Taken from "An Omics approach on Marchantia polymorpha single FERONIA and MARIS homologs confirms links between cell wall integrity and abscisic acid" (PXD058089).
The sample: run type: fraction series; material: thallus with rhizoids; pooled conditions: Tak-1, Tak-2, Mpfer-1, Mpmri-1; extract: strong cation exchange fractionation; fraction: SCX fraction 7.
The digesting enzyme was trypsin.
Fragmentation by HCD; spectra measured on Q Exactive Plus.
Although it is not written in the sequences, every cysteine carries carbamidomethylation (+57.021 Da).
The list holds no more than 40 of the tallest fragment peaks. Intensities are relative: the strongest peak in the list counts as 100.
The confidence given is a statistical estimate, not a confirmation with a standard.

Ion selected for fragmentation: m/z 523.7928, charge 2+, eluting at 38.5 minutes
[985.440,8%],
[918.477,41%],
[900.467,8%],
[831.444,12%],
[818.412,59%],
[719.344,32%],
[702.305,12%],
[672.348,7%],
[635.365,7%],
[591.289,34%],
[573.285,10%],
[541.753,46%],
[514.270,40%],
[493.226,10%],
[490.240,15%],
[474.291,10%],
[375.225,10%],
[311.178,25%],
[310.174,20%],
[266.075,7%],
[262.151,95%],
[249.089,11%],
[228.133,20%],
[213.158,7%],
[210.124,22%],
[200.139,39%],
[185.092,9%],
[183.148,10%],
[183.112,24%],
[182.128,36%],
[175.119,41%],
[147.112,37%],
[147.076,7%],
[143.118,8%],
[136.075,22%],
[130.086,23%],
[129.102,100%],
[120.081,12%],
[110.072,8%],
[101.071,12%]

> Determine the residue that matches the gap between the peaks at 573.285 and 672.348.
It works out to 99.063, which fits valine (V) (residue mass 99.068).

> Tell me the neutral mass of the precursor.
The calculation (m/z − 1.00728) × 2 returns 1045.571 Da.

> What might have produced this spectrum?
KSEIDVLDK - 99%

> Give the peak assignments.
- y1-H2O, 129.102
- y1-NH3, 130.086
- y1, 147.112
- y3, 375.225
- y4, 474.291
- b5, 573.285
- b6, 672.348
- y7, 831.444
- b8, 900.467
- y8, 918.477
Further peaks fit a co-eluting peptide: QVVQTWER [z=2] - y1 175.119, b2 228.133, y3 490.240, y4 591.289, y5 719.344, y6 818.412